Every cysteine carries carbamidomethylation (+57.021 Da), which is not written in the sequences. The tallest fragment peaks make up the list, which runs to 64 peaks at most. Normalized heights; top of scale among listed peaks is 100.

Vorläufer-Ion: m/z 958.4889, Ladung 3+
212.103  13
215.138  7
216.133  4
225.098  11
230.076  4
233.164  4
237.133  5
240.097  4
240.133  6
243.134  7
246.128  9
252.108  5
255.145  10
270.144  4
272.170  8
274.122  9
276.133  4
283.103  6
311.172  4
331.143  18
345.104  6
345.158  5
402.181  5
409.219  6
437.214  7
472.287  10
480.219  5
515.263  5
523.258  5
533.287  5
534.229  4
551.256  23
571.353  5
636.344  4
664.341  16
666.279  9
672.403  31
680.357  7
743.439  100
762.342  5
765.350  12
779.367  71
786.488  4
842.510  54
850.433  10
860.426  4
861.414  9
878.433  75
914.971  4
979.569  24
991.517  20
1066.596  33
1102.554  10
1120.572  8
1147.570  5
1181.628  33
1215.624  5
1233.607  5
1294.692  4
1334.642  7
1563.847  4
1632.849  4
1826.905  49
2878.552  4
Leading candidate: GICIALGM(+15.99)SKPPANITMFQFFSGIEK, very likely
Formula: C130H205N31O36S3; Calculated mass: 2872.4326 Da; Error: +4.3 ppm; Intensity explained: 13%; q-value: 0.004; Protein's organism: Rattus norvegicus; Order taken from the database: G1-C3, L6-K10, P11-I15, F18-F20, S22-K26
Peak annotations:
m/z 331.14: b3
m/z 515.26: b5
m/z 533.29: y5
m/z 680.36: y6
m/z 1102.55: y9
m/z 1215.62: y22++
m/z 1233.61: y10
m/z 1334.64: y11
m/z 1826.91: y16

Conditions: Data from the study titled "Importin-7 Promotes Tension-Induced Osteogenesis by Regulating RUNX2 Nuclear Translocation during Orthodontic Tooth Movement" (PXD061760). The analysed material came from Rattus norvegicus. Recorded for this sample: material: bone marrow mesenchymal stem cells (lysate); pull-down: IgG control; extract: immunoprecipitate. Digestion enzyme: trypsin. The spectra were recorded on Q Exactive. The peak lists were processed by MaxQuant, which moves fragments of known charge to their 1+ m/z.